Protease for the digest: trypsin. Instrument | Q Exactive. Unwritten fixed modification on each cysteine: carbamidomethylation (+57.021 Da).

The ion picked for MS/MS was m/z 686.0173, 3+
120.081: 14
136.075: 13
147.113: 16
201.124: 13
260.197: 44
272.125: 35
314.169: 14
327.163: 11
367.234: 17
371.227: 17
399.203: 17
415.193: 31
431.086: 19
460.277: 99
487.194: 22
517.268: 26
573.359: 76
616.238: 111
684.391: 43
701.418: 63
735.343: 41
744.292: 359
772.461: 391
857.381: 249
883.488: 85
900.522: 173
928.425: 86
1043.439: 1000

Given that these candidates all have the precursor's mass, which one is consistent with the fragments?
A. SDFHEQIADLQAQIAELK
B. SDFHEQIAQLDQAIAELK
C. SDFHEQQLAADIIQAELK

A
b and y ions matched in the spectrum: 13 for A, 10 for B and 7 for C.

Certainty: 99%
Marked peaks:
- imm F, 120.081
- y(1), 147.113
- y(2), 260.197
- int(IAE), 314.169
- y(3)-18, 371.227
- y(4), 460.277
- b(4), 487.194
- y(5), 573.359
- b(5), 616.238
- y(6)-17, 684.391
- y(6), 701.418
- b(6), 744.292
- y(7), 772.461
- b(7), 857.381
- y(8)-17, 883.488
- y(8), 900.522
- b(8), 928.425
- b(9), 1043.439